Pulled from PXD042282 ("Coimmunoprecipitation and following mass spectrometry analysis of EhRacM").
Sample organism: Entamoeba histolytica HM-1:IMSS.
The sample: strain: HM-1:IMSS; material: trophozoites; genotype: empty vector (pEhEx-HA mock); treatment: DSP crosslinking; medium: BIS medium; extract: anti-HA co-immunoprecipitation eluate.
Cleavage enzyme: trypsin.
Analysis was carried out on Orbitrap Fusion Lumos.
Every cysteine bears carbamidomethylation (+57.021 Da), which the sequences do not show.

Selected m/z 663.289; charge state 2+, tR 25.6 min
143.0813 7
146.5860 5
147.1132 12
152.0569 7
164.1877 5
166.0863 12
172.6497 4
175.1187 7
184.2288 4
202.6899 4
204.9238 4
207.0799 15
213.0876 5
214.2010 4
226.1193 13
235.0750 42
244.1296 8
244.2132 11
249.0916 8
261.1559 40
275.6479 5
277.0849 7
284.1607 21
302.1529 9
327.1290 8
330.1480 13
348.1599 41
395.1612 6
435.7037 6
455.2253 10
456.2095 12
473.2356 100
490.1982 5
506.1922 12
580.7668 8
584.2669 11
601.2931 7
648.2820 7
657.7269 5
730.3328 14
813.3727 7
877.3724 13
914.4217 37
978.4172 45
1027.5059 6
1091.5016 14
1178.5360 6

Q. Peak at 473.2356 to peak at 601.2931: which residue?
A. A gap of 128.0575 fits glutamine (Q), residue mass 128.0586.

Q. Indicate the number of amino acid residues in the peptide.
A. Peptide length = 11 residues.

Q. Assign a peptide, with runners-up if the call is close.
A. M(ox)SITM(ox)EQPDNK
ID confidence: 99%
Could also be: none close

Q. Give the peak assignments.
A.
147.1132  y1
261.1559  y2
473.2356  y4
601.2931  y5
730.3328  y6
877.3724  y7
978.4172  y8
1091.5016  y9
1178.5360  y10
235.0750  b2
348.1599  b3
244.1296  y2-NH3
455.2253  y4-H2O
456.2095  y4-NH3
584.2669  y5-NH3
813.3727  y7-CH4SO
914.4217  y8-CH4SO
1027.5059  y9-CH4SO
580.7668  y10-H2O++
284.1607  b3-CH4SO
330.1480  b3-H2O
207.0799  a2
213.0876  int. PD
226.1193  int. QP
249.0916  int. TM(ox)
277.0849  int. M(ox)E
327.1290  int. PDN
506.1922  int. TM(ox)EQ

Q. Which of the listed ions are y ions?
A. y1, y2, y4, y5, y6, y7, y8, y9 and y10.